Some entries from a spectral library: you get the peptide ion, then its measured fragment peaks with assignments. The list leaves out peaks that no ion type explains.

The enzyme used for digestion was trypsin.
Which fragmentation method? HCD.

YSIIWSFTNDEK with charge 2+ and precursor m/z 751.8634
159.09/195 = Imm-W
223.11/225 = a2
251.10/286 = b2
258.14/102 = y2-H2O
346.18/713 = b3-H2O
364.19/200 = b3
488.21/85 = y4-NH3
505.22/130 = y4
606.27/203 = y5
823.36/163 = y7-NH3
840.38/578 = y7
1026.46/1000 = y8
1139.53/338 = y9
1339.63/99 = y11
Posterior probability: 0.99

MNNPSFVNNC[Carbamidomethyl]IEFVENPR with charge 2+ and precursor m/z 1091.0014
167.08/51 = int. PS-H2O
175.12/61 = y1
185.09/69 = int. PS
212.10/59 = int. NP
229.06/64 = b2-NH3
229.09/76 = int. NN
246.09/337 = b2
255.15/47 = y2-NH3
272.17/385 = y2
281.13/65 = int. NPS-H2O
299.14/50 = int. NPS
343.11/98 = b3-NH3
360.13/219 = b3
386.22/302 = y3
431.23/89 = int. PSFV
515.26/263 = y4
527.20/57 = b5-NH3
545.27/57 = int. PSFVN
614.33/238 = y5
674.27/57 = b6-NH3
691.28/59 = b6
761.40/319 = y6
773.33/100 = b7-NH3
790.36/83 = b7
890.44/378 = y7
902.93/58 = y15-NH3²⁺
911.42/151 = y15²⁺
911.93/187 = y15²⁺+i
1003.53/198 = y8
1163.55/317 = y9
1277.59/325 = y10
1374.60/81 = y11-NH3
1391.64/1000 = y11
1473.67/80 = y12-NH3
1490.70/563 = y12
1637.79/270 = y13
1724.81/103 = y14
1725.82/134 = y14+i
1821.88/283 = y15
Posterior probability: 0.99

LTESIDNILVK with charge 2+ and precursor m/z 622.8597
130.09/203 = y1-NH3
147.11/521 = y1
187.14/1000 = a2
197.13/590 = b2-H2O
203.10/245 = int. TE-CO
215.14/581 = b2
231.10/144 = int. TE
246.18/303 = y2
326.17/252 = b3-H2O
359.27/224 = y3
456.25/186 = int. IDNI
586.39/260 = y5
701.42/551 = y6
814.51/259 = y7
901.53/782 = y8
1012.57/118 = y9-H2O
1030.58/628 = y9
Posterior probability: 0.99